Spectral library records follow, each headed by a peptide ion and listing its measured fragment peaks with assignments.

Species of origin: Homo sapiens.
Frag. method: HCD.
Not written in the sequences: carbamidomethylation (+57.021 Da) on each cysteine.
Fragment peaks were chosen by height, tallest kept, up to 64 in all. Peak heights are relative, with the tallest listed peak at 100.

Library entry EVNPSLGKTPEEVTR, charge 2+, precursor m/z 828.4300
120.081	5	?
129.102	21	?
130.086	7	?
136.076	4	?
147.113	7	?
158.117	29	?
167.081	5	?
172.133	4	?
175.119	21	y1
183.112	12	?
184.133	4	?
185.165	7	?
188.128	13	?
201.123	18	a2
211.107	7	b2-H2O
212.102	7	int. NP
213.158	13	?
215.138	4	?
227.101	4	int. PE
228.134	4	?
229.117	7	b2
243.133	4	?
244.165	5	?
280.165	4	?
325.150	18	b3-H2O
343.160	6	b3
358.207	12	y3-NH3
375.243	7	?
483.198	4	?
483.292	7	int. PSLGK
504.276	7	y4
509.230	6	b5-H2O
515.250	5	?
527.235	4	?
605.295	5	?
608.826	6	y11 2+
648.345	14	y12-H2O 2+
657.355	100	y12 2+
675.834	11	?
705.866	6	y13-NH3 2+
713.332	5	?
714.377	42	y13 2+
730.367	42	y6
763.912	4	y14 2+
769.374	4	?
788.406	4	?
790.894	5	?
819.427	38	parent-H2O 2+
819.929	43	parent-H2O 2+ isotope
831.417	45	y7
926.489	6	b9
956.466	5	?
957.456	4	?
959.510	12	y8
960.500	4	?
993.477	5	?
1016.535	81	y9
1113.564	14	?
1129.617	16	y10
1216.649	7	y11
1227.626	5	?
1234.598	5	?
1313.708	44	y12
1325.714	28	?
ID confidence: 0.99

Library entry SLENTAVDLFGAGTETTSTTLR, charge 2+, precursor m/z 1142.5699
129.103	4	?
173.129	16	a2
175.119	20	y1
190.050	4	?
201.123	15	b2
216.098	15	int. NT
221.983	17	?
287.136	4	int. NTA
327.130	6	?
330.168	4	b3
389.252	3	y3
408.290	4	?
440.281	4	?
444.216	3	b4
444.312	4	?
460.306	4	?
496.318	3	?
510.223	3	?
527.249	5	b5-H2O
545.262	6	b5
551.271	4	?
571.275	3	?
575.354	4	?
577.329	11	y5
580.272	5	?
581.259	4	?
598.283	19	b6-H2O
599.275	5	b6-NH3
609.359	3	?
614.314	3	?
616.291	5	b6
626.354	3	?
627.374	3	?
645.384	3	?
678.378	6	y6
697.352	4	b7-H2O
698.341	10	b7-NH3
715.362	5	b7
726.326	3	?
779.429	15	y7
813.371	4	b8-NH3
830.386	5	b8
908.460	4	y8
942.443	3	?
1009.514	10	y9
1048.531	3	y10-H2O
1066.539	48	y10
1137.573	25	y11
1176.578	4	y12-H2O
1193.583	3	?
1194.597	100	y12
1324.639	3	y13-NH3
1341.668	83	y13
1454.748	40	y14
1551.742	5	y15-H2O
1569.778	72	y15
1618.844	46	?
1619.838	56	?
1620.297	4	?
1620.389	3	?
1622.866	5	?
1668.837	33	y16
1739.859	15	y17
1840.923	4	y18
ID confidence: 0.99

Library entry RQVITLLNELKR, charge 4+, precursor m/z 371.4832
111.045	9	?
112.088	3	immonium R-NH3
129.055	18	?
129.102	5	?
134.575	2	b2-NH3 2+
142.123	2	?
143.119	2	?
147.066	6	?
157.109	6	y1-H2O
169.134	3	?
170.111	7	?
174.135	1	?
175.119	16	y1
178.624	9	?
183.114	3	?
187.145	70	int. IT-CO
197.129	3	int. IT-H2O
199.181	8	int. LL-CO
215.140	25	int. IT
227.176	1	int. LL
228.135	4	int. QV
235.167	7	?
240.146	1	?
244.093	3	int. NE
257.172	7	a2
268.141	5	b2-NH3
268.979	2	?
284.010	5	?
285.010	36	?
285.168	50	b2
286.010	10	?
286.166	6	?
299.062	3	?
299.688	4	b5 2+
303.214	8	y2
310.213	3	?
330.196	9	y5 2+
333.228	3	?
339.214	3	?
355.026	1	?
355.071	55	?
356.241	57	a3
357.178	5	int. LNE
366.982	3	parent-H2O 4+
378.224	4	y6-NH3 2+
384.236	100	b3
386.738	29	y6 2+
416.299	12	y3
443.281	17	y7 2+
469.326	8	a4
484.798	4	y8-H2O 2+
493.805	29	y8 2+
497.321	13	b4
545.344	16	y4
580.357	4	b5-H2O
598.368	4	b5
642.358	12	y5-NH3
659.385	55	y5
670.357	4	?
755.445	8	y6-NH3
772.469	71	y6
782.451	1	?
783.450	1	?
885.555	4	y7
ID confidence: 0.99